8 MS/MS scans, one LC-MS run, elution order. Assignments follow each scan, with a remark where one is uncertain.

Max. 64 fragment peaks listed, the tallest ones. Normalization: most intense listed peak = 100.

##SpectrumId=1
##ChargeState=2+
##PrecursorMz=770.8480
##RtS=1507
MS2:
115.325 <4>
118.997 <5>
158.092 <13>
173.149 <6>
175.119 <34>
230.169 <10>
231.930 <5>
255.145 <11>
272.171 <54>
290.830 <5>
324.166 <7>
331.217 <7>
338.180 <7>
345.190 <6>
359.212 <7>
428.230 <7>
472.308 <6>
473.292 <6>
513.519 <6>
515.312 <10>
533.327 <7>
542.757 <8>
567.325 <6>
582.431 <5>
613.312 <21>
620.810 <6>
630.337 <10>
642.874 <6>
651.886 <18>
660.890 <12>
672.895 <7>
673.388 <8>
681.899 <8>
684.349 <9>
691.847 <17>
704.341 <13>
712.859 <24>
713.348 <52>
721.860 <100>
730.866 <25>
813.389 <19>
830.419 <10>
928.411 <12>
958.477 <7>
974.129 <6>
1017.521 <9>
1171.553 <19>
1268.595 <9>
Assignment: [+229.1629]-ERDAEQSGS[+79.9663]PR [very likely, 95%]
Theoretical neutral mass: 1539.6882 Da; Backbone bonds with an ion: 7 of 10; From protein: Nuclear factor 1 C-type (NFIC, P08651); Neutral mass: 1539.681 Da; Residues whose order the peaks leave open: A4-E5, S7-S9
Labelled peaks:
- y1, 175.119
- y2, 272.171
- b1, 359.212
- b2, 515.312
- b3, 630.337
- b5, 830.419
- b6, 958.477
- y1-NH3, 158.092
- y2-NH3, 255.145
- y9-H3PO4, 928.411
- b3-NH3, 613.312
- b4-NH3, 684.349
- b5-NH3, 813.389
- b9-H3PO4, 1171.553
- b10-H3PO4, 1268.595
- a1, 331.217
- p-H3PO4++, 721.860
- tag ion, 230.169

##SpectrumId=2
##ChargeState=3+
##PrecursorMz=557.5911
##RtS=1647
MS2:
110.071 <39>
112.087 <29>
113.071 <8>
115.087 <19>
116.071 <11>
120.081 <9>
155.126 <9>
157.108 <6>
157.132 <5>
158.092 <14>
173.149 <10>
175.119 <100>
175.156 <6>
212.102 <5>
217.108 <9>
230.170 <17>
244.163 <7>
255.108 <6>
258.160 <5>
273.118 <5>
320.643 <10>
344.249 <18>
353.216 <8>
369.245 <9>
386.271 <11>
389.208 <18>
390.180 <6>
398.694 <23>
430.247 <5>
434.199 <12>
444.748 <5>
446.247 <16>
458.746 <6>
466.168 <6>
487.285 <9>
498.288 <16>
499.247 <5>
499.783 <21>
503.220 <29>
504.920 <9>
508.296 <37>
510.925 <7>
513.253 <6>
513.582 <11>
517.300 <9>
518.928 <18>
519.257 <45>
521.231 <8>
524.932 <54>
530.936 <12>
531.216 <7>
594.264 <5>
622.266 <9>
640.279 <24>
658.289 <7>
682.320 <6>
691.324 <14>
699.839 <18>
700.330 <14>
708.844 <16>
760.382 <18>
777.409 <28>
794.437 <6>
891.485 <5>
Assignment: [+229.1629]-REFDRHS[+79.9663]GSDR [very likely, 90%] / [+229.1629]-REFDRHSGS[+79.9663]DR [long shot, 5%]
Theoretical neutral mass: 1669.7525 Da; Backbone bonds with an ion: 5 of 10; From protein: SERPINE1 mRNA-binding protein 1 (SERBP1, Q8NC51); Neutral mass: 1669.751 Da; Residues whose order the peaks leave open: F3-D4, R5-S7, G8-D10
Labelled peaks for the leading candidate:
- y1, 175.119
- y4, 434.199
- b1, 386.271
- b2++, 258.160
- b4, 777.409
- b4++, 389.208
- y1-H2O, 157.108
- y1-NH3, 158.092
- y2-NH3, 273.118
- y5-H3PO4, 503.220
- y6-H3PO4, 640.279
- y6-H3PO4++, 320.643
- y7-H3PO4++, 398.694
- y10-H3PO4++, 594.264
- b2-NH3, 498.288
- b4-NH3, 760.382
- b5-NH3++, 458.746
- b10-H3PO4++, 699.839
- p-H3PO4+++, 524.932
- H immonium, 110.071
- R-NH3 immonium, 112.087
- F immonium, 120.081
- tag ion, 230.170

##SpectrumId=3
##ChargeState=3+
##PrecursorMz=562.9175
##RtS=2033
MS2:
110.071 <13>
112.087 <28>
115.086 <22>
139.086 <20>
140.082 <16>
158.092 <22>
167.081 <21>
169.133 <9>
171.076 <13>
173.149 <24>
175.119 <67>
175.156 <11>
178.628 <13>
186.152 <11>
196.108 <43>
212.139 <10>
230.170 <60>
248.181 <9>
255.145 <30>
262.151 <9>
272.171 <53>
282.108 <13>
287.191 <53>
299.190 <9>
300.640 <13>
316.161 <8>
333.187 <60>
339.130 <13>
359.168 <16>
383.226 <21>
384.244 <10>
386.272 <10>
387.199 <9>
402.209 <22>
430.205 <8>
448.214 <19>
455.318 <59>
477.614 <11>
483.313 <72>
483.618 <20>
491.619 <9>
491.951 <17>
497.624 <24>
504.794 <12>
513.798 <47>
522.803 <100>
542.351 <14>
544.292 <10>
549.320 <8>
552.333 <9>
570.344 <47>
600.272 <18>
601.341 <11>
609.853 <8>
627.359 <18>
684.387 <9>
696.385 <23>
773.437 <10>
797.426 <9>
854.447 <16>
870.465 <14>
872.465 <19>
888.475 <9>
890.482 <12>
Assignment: [+229.1629]-GPVSGS[+79.9663]PDSM[+15.9949]NASR [likely, 80%] / [+229.1629]-GPVSGSPDS[+79.9663]M[+15.9949]NASR [long shot, 20%]
From protein: Inhibitor of nuclear factor kappa-B kinase subunit beta (IKBKB, O14920); Neutral mass: 1685.731 Da
Labelled peaks for the leading candidate:
- y1, 175.119
- y2, 262.151
- y3, 333.187
- b1, 287.191
- b2, 384.244
- b3, 483.313
- b4, 570.344
- b5, 627.359
- y1-NH3, 158.092
- y3-NH3, 316.161
- y4-NH3, 430.205
- b4-H2O, 552.333
- b6-H3PO4, 696.385
- a3, 455.318
- a4, 542.351
- R-NH3 immonium, 112.087
- tag ion, 230.170

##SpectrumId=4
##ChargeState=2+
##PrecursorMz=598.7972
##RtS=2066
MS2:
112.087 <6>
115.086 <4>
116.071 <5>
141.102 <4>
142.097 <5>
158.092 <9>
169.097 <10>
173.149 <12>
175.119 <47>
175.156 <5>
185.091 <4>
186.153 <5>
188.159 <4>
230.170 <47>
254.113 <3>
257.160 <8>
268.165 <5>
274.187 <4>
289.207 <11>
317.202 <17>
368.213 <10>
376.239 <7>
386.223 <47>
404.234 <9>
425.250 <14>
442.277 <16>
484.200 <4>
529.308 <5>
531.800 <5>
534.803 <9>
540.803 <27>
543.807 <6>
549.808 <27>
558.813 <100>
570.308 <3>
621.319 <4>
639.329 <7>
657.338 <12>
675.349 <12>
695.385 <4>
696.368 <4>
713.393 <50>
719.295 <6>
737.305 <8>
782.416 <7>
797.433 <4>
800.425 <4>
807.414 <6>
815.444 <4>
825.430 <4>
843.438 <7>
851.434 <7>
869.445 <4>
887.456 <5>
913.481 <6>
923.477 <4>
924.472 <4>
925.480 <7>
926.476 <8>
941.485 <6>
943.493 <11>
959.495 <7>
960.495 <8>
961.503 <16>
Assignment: [+229.1629]-SS[+79.9663]PSSPAVR [near certain, 98%]
Theoretical neutral mass: 1195.5801 Da; Backbone bonds with an ion: 6 of 8; From protein: Trafficking protein particle complex subunit 14 (TRAPPC14, Q8WVR3); Neutral mass: 1195.580 Da; Residues whose order the peaks leave open: P3-S4, P6-A7
Labelled peaks:
- y1, 175.119
- y2, 274.187
- y4, 442.277
- y5, 529.308
- y7, 713.393
- b1, 317.202
- b2, 484.200
- y1-NH3, 158.092
- y2-NH3, 257.160
- y4-NH3, 425.250
- y7-H2O, 695.385
- y7-NH3, 696.368
- y8-H3PO4, 782.416
- b2-H3PO4, 386.223
- b4-H3PO4, 570.308
- b5-H3PO4, 657.338
- b5-H2O, 737.305
- b7-H3PO4, 825.430
- a1, 289.207
- p-H3PO4++, 549.808
- internal PA-CO, 141.102
- internal PA, 169.097
- internal PS, 185.091
- internal PAV, 268.165
- R-NH3 immonium, 112.087
- tag ion, 230.170

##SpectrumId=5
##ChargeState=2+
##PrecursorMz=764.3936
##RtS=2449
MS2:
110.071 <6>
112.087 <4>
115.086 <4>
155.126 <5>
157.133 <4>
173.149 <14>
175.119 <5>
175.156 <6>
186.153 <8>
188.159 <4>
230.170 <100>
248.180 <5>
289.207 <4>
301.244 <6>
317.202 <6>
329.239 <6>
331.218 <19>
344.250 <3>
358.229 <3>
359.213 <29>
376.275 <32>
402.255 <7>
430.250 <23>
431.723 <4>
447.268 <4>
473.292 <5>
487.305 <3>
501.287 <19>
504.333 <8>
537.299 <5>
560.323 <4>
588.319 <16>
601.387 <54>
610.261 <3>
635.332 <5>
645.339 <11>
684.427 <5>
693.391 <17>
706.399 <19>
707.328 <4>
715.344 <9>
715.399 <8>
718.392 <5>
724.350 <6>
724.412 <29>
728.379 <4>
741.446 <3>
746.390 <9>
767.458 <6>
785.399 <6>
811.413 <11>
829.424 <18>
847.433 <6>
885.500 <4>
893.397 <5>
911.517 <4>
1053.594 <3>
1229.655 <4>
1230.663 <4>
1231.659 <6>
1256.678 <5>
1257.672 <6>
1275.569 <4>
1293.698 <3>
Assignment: [+229.1629]-EAASGTT[+79.9663]PQK[+229.1629] [near certain, 98%]
Theoretical neutral mass: 1526.7747 Da; Backbone bonds with an ion: 9 of 9; From protein: Treacle protein (TCOF1, Q13428); Neutral mass: 1526.773 Da; Residues whose order the peaks leave open: none
Labelled peaks:
- y1, 376.275
- y2, 504.333
- y3, 601.387
- b1, 359.213
- b2, 430.250
- b3, 501.287
- b4, 588.319
- b5, 645.339
- b6, 746.390
- y2-NH3, 487.305
- y4-H3PO4, 684.427
- b6-H2O, 728.379
- b7-H3PO4, 829.424
- a1, 331.218
- a2, 402.255
- a3, 473.292
- a4, 560.323
- a6, 718.392
- p-H3PO4++, 715.399
- tag ion, 230.170

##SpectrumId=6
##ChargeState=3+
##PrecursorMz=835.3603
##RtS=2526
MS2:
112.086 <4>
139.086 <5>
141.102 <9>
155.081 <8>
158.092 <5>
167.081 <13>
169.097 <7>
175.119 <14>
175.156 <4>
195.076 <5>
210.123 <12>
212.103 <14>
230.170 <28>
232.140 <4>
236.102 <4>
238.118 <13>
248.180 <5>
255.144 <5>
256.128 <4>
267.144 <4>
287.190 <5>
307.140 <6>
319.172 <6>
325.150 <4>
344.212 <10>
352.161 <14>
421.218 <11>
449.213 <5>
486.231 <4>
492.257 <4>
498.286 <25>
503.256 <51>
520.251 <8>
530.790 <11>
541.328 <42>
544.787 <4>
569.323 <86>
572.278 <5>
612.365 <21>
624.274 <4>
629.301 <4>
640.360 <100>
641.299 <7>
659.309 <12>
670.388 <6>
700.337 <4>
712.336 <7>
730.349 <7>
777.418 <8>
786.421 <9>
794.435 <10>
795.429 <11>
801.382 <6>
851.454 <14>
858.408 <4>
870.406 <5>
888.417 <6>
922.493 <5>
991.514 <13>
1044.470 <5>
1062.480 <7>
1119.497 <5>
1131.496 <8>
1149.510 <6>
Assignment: [+229.1629]-GGPGAAPGGAS[+79.9663]PASSSSAASS[+79.9663]PSSGR [very likely, 95%]
Theoretical neutral mass: 2503.0580 Da; Backbone bonds with an ion: 12 of 25; From protein: Krueppel-like factor 16 (KLF16, Q9BXK1); Neutral mass: 2503.059 Da; Residues whose order the peaks leave open: P3-G4, P7-G8, S11-S21, P22-S23
Labelled peaks:
- y1, 175.119
- y2, 232.140
- y3, 319.172
- y5, 503.256
- b1, 287.190
- b2, 344.212
- b4, 498.286
- b5, 569.323
- b6, 640.360
- b8, 794.435
- b9, 851.454
- b10, 922.493
- y1-NH3, 158.092
- y5-NH3, 486.231
- y6-H3PO4, 572.278
- y7-H3PO4, 659.309
- y8-H3PO4, 730.349
- y9-H3PO4, 801.382
- y10-H3PO4, 888.417
- y12-H3PO4, 1062.480
- y13-H3PO4, 1149.510
- b11-H3PO4, 991.514
- a5, 541.328
- a6, 612.365
- internal AP-CO, 141.102
- internal GP, 155.081
- internal AP, 169.097
- internal GPG, 212.103
- internal PAS-H2O, 238.118
- internal PAS, 256.128
- R-NH3 immonium, 112.086
- tag ion, 230.170

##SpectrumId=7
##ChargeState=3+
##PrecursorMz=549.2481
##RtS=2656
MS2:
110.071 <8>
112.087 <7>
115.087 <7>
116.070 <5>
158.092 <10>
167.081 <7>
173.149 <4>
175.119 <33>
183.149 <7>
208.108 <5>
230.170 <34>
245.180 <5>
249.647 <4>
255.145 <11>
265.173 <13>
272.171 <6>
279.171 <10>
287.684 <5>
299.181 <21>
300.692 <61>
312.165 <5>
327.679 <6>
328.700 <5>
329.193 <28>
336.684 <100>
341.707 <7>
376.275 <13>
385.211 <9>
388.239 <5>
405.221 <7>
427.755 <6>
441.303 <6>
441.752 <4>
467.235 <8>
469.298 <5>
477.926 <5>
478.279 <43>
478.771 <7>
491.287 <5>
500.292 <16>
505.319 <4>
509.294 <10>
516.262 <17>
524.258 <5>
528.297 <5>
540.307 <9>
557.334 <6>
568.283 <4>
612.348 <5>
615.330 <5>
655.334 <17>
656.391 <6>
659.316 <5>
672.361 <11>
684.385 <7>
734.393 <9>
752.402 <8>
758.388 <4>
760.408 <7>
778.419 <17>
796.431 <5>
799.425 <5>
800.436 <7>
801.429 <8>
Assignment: [+229.1629]-RGNDPLTS[+79.9663]S[+79.9663]PGR [toss-up, 60%] / [+229.1629]-RGNDPLT[+79.9663]SS[+79.9663]PGR [long shot, 25%] / [+229.1629]-RGNDPLT[+79.9663]S[+79.9663]SPGR [long shot, 10%]
From protein: DNA replication licensing factor MCM2 (MCM2, P49736); Neutral mass: 1644.722 Da
Labelled peaks for the leading candidate:
- y1, 175.119
- y3, 329.193
- b3, 557.334
- b3++, 279.171
- b4, 672.361
- b4++, 336.684
- b5++, 385.211
- b6++, 441.752
- y1-NH3, 158.092
- y3-NH3, 312.165
- b3-NH3, 540.307
- b4-NH3, 655.334
- b4-H2O++, 327.679
- R-NH3 immonium, 112.087
- tag ion, 230.170

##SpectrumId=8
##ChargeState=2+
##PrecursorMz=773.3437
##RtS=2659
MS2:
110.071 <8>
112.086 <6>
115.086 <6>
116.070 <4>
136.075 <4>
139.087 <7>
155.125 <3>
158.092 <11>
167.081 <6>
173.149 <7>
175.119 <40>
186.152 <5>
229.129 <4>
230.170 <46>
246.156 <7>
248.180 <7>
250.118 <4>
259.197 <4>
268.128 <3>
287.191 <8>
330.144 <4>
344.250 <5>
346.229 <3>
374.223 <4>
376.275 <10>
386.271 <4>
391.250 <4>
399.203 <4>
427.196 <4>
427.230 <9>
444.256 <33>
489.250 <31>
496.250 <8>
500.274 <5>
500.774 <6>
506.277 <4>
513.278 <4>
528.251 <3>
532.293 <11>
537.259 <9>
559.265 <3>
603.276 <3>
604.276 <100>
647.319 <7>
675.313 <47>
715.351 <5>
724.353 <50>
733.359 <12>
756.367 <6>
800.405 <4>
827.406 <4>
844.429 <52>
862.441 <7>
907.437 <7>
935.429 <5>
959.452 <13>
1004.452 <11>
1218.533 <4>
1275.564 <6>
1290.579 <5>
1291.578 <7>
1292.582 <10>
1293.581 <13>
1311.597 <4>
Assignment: [+229.1629]-GSDDAPYS[+79.9663]PTAR [near certain, 99%]
Theoretical neutral mass: 1544.6711 Da; Backbone bonds with an ion: 9 of 11; From protein: Lysine-specific demethylase PHF2 (PHF2, O75151); Neutral mass: 1544.673 Da; Residues whose order the peaks leave open: P6-Y7, P9-T10
Labelled peaks:
- y1, 175.119
- y2, 246.156
- y4, 444.256
- b1, 287.191
- b2, 374.223
- b3, 489.250
- b4, 604.276
- b5, 675.313
- b7, 935.429
- y1-NH3, 158.092
- y2-NH3, 229.129
- y4-NH3, 427.230
- y5-H3PO4, 513.278
- y8-H3PO4, 844.429
- y9-H3PO4, 959.452
- b8-H3PO4, 1004.452
- a1, 259.197
- a2, 346.229
- a5, 647.319
- a7, 907.437
- p-H3PO4++, 724.353
- R-NH3 immonium, 112.086
- Y immonium, 136.075
- tag ion, 230.170

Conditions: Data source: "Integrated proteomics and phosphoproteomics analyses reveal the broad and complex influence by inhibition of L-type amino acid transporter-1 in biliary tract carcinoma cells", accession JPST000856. The specimen is from Homo sapiens. Proteins were cut into peptides with trypsin. Note that the instrument was Q Exactive.